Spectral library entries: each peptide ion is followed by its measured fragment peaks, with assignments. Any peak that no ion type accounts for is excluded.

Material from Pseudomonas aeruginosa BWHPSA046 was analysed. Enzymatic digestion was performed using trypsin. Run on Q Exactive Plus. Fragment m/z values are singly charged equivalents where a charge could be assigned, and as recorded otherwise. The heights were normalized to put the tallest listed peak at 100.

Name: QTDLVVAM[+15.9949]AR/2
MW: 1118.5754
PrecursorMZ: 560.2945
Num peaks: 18
84.045 3 immonium Q-NH3
86.097 19 immonium L/I
101.071 3 a(1)
112.088 5 immonium R-NH3
129.113 2 immonium R
157.109 2 y(1)-H2O
158.092 9 y(1)-NH3
175.119 54 y(1)
212.104 3 b(2)-H2O
229.129 17 y(2)-NH3
246.156 100 y(2)
327.131 2 b(3)-H2O
441.196 2 b(4)-NH3
464.228 4 y(4)
499.299 5 y(5)-CH4SO
563.297 14 y(5)
662.364 5 y(6)
826.479 3 y(8)-CH4SO
Assignment confidence: confident

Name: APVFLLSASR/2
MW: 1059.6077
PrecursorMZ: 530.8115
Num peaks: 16
86.097 100 immonium L/I
120.081 21 immonium F
141.102 22 a(2)
169.097 34 b(2)
169.134 17 internal PV-CO
175.119 24 y(1)
197.128 16 internal PV
268.166 11 b(3)
344.197 6 internal PVF
420.220 13 y(4)
457.284 3 internal PVFL
495.295 4 y(9)++
533.303 29 y(5)
646.387 32 y(6)
793.456 68 y(7)
892.524 29 y(8)
Assignment confidence: confident

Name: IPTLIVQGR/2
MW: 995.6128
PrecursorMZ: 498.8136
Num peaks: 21
70.066 93 immonium P
72.082 37 immonium V
74.061 6 immonium T
84.045 11 immonium Q-NH3
86.097 100 immonium L/I
101.071 11 immonium Q
158.092 7 y(1)-NH3
175.119 21 y(1)
183.149 10 a(2)
197.128 7 internal TL-H2O
199.107 20 internal PT
211.145 9 b(2)
215.138 6 internal TL
312.193 20 b(3)
360.197 9 y(3)
442.272 62 y(8)++
459.266 42 y(4)
572.353 53 y(5)
685.432 43 y(6)
786.481 82 y(7)
883.537 14 y(8)
Assignment confidence: confident

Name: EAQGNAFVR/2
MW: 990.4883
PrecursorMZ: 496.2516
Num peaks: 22
72.081 48 immonium V
84.045 35 immonium E-H2O
87.056 20 immonium N
101.071 59 immonium Q
102.056 19 a(1)
120.081 15 immonium F
158.093 13 y(1)-NH3
173.092 26 a(2)
175.119 80 y(1)
183.077 40 b(2)-H2O
201.087 10 b(2)
274.188 27 y(2)
311.135 25 b(3)-H2O
329.146 31 b(3)
404.225 20 y(3)-NH3
421.255 30 y(3)
492.293 28 y(4)
606.336 29 y(5)
646.326 16 y(6)-NH3
663.357 100 y(6)
774.388 15 y(7)-NH3
791.413 34 y(7)
Assignment confidence: confident